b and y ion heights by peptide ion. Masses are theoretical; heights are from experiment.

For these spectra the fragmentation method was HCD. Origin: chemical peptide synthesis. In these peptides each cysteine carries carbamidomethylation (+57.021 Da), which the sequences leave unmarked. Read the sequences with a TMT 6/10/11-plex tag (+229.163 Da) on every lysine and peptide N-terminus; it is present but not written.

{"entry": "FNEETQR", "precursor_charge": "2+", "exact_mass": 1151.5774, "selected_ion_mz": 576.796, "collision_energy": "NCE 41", "peak_mz": [175.119,749.367,620.324,491.282,404.225,533.268,377.239,776.353,850.414,303.178,662.310], "intensity": [100,85,84,48,42,31,30,30,25,14,11], "assignment": ["y1","b4","b3","b2","y3","y4","b1","y6","b5","y2","y5"]}

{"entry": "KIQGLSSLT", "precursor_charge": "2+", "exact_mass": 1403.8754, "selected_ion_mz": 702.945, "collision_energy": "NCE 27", "peak_mz": [643.416,586.874,543.358,499.842,998.676,700.512,828.571,443.300,705.378,1085.708,1172.740,233.150,577.319,885.592], "intensity": [100,63,27,21,6,5,5,4,3,3,3,2,2,2], "assignment": ["b8(2+)","b7(2+)","b6(2+)","b5(2+)","b5","b2","b3","b4(2+)","y7","b6","b7","y2","y6","b4"]}

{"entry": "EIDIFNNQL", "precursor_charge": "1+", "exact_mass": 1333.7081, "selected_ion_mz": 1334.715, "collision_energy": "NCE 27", "peak_mz": [587.324,700.408,847.476,1203.621,961.519,1075.562,472.297,359.213,748.399,488.246], "intensity": [100,76,64,50,46,38,23,16,4,3], "assignment": ["b3","b4","b5","b8","b6","b7","b2","b1","y6","y4"]}

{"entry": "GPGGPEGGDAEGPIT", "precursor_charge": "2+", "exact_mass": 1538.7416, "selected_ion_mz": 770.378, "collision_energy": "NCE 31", "peak_mz": [1210.554,1153.532,953.453,724.383,1024.490,330.202,498.287,387.224,781.404,441.266,838.426,287.192,233.150,516.266,595.340,1042.469], "intensity": [100,93,56,36,36,34,28,22,13,10,10,6,5,3,2,1], "assignment": ["b12","b11","b9","b6","b10","y3","b4","y4","b7","b3","b8","b1","y2","y5","b5","y11"]}

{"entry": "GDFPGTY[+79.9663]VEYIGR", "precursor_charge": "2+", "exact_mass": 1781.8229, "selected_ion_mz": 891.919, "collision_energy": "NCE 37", "peak_mz": [402.219,549.287,175.119,232.140,508.288,1234.550,1137.498,287.192,345.224,804.409,703.361,1275.550,1047.439,1381.619,637.330,646.340,736.399,1438.613,1608.719,1080.476,1146.507,1496.646], "intensity": [100,35,26,21,20,14,11,10,9,8,7,7,6,6,5,3,3,3,3,2,2,2], "assignment": ["b2","b3","y1","y2","y4","y10","y9","b1","y3","b6","b5","b9","b7","y11","y5","b4","y6","b10","b12","y8","b8","y12"]}